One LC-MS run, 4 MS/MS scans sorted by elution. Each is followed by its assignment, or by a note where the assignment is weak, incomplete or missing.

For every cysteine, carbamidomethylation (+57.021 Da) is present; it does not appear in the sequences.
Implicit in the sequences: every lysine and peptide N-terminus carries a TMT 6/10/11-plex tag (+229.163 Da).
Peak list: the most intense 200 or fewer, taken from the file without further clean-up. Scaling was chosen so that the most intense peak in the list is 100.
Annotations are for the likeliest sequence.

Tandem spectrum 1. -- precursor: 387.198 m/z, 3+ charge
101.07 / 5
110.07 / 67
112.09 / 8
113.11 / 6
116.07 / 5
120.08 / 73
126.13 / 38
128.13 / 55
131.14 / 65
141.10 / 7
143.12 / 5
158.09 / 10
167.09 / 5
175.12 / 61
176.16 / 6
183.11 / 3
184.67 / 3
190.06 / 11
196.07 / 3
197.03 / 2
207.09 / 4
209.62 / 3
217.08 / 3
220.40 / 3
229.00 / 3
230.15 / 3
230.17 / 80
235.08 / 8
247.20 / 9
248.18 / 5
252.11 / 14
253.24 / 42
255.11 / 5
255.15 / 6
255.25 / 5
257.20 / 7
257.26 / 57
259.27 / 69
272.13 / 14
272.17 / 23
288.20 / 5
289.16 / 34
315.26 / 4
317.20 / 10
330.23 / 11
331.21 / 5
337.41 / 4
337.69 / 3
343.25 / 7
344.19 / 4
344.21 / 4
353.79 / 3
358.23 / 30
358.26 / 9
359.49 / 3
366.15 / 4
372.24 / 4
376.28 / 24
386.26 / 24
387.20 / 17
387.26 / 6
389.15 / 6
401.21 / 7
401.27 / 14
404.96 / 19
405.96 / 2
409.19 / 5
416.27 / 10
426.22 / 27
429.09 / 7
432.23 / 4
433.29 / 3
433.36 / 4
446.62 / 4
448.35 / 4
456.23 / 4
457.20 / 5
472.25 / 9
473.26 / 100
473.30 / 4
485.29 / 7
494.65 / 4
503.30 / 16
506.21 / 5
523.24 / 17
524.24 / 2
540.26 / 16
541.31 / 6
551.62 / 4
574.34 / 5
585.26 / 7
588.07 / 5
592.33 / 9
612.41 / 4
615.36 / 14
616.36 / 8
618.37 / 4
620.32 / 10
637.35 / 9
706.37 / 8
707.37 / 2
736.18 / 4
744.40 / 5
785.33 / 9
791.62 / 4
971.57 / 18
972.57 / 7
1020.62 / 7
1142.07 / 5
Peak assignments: y1 +R (175.12); y2 +N (289.16); y3 +H (426.22); y4 +N (540.26); b1 +Q (358.23); b2 +D (473.26); b3 +F (620.32); y1-17 (158.09); y2-17 (272.13); y3-17 (409.19); y4-17 (523.24); y6-17 (785.33); b2-17 (456.23); a1 (330.23); a3 (592.33); precursor^3+ (387.20); NHN internal (366.15); imm Q (101.07); imm H (110.07); imm R-17 (112.09); imm F (120.08); intact tag (230.17); reporter ion (126.13); reporter ion (128.13); reporter ion (131.14); y4-17 isotope (524.24)
Interpretation: QDFNHNR (90%)
Modifications: only the fixed ones
Calculated monoisotopic mass: 1158.5733 Da
Intensity explained: 52%

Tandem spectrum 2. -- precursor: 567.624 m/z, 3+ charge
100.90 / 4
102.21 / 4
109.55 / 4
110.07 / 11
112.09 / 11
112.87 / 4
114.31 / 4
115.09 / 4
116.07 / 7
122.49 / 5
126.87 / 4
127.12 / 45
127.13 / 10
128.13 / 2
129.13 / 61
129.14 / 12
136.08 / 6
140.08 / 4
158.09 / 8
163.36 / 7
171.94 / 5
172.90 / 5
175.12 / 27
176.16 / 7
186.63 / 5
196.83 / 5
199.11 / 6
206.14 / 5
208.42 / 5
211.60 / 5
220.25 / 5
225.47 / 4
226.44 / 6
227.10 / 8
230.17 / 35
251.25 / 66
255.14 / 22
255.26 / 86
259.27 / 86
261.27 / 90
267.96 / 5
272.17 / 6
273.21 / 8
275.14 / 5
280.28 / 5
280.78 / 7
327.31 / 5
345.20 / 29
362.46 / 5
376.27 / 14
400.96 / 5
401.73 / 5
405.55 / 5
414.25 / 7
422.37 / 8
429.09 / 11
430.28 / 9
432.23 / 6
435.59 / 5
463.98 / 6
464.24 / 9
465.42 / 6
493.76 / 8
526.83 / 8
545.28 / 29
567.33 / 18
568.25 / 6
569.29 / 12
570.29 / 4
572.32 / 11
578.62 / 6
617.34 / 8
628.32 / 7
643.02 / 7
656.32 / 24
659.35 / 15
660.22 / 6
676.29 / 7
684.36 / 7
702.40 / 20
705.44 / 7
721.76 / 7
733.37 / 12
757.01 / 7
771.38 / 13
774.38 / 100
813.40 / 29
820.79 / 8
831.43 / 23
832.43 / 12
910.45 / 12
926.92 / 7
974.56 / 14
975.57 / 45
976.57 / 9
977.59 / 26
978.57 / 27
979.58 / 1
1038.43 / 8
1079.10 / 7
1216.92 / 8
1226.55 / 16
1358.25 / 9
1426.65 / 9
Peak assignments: y1 +R (175.12); y2 +P (272.17); y4 +AA (414.25); y5 +M (545.28); y8^2+ +PER (464.24); b1 +D (345.20); b4 +IGG (572.32); b5 +S (659.35); b6 +D (774.38); y1-17 (158.09); y2-17 (255.14); y6-17 (684.36); y7-17 (813.40); y8-17 (910.45); y12-17 (1226.55); a2 (430.28); PERMAA internal (656.32); imm R-17 (112.09); intact tag (230.17); reporter ion (127.12); reporter ion (127.13); reporter ion (128.13); reporter ion (129.13); reporter ion (129.14)
Interpretation: DIGGSDPERMAAPR (98%)
Modifications: only the fixed ones
Calculated monoisotopic mass: 1699.8515 Da
Intensity explained: 36%

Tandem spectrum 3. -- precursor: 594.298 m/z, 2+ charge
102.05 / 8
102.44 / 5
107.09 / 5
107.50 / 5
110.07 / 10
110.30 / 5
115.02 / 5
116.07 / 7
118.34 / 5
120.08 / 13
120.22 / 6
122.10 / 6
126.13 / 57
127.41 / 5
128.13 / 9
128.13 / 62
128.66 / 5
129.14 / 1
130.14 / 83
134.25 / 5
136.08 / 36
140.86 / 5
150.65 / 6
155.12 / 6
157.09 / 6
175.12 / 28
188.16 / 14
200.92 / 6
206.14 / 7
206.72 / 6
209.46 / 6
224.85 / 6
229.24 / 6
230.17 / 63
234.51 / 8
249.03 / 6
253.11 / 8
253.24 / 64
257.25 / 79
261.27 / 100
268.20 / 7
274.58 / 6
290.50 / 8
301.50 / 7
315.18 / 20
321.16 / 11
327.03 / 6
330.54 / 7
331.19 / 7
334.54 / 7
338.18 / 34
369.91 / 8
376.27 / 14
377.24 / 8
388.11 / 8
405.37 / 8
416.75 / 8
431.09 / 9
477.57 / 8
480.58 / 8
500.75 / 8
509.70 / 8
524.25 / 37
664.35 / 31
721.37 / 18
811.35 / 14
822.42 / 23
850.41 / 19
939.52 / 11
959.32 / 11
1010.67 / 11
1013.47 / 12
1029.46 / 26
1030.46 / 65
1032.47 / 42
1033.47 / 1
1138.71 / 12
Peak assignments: y1 +R (175.12); y2 +Y (338.18); y4 +GE (524.25); y7 +TAD (811.35); b1 +F (377.24); b4 +TAD (664.35); b5 +G (721.37); b6 +E (850.41); b7 +Y (1013.47); y2-17 (321.16); a6 (822.42); imm E (102.05); imm F (120.08); imm Y (136.08); intact tag (230.17); reporter ion (126.13); reporter ion (128.13); reporter ion (128.13); reporter ion (129.14); reporter ion (130.14)
Interpretation: FTADGEYR (60%); else none of these (40%)

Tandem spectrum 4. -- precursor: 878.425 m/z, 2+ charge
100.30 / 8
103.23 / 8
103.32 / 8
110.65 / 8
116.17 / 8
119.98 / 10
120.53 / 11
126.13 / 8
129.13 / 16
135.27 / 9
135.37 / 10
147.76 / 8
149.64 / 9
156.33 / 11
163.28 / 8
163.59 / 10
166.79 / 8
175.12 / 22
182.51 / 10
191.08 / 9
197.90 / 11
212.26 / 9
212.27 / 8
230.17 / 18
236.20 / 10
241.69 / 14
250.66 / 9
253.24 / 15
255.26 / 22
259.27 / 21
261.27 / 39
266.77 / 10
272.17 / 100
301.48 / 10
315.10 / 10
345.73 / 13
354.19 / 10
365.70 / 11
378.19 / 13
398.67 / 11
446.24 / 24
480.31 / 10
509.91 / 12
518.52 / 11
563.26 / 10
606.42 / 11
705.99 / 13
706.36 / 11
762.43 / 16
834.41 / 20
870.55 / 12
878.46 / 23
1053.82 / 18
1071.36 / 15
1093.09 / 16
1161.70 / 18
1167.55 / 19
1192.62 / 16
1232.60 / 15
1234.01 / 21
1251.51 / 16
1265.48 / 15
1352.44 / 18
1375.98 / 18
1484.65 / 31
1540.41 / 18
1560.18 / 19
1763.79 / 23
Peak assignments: y1 +R (175.12); y2 +P (272.17); b2 +ES (446.24); b4 +PY (706.36); b5 +Q (834.41); b8 +TMT (1167.55); intact tag (230.17); reporter ion (126.13); reporter ion (129.13)
Interpretation: ESPYQTMTTTDPR (80%); else none of these (20%)

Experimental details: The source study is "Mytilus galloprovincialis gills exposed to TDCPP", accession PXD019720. The sample originates from Mytilus galloprovincialis. Recorded for this sample: run type: fraction series; material: gills; mixed conditions: control, solvent control (acetone) and TDCPP 10 µg/L at 7 and 28 days; extract: high pH reversed-phase peptide fraction; fraction: fraction 2. Digestion of the proteins employed trypsin. Mass spectrometer: LTQ Orbitrap Elite.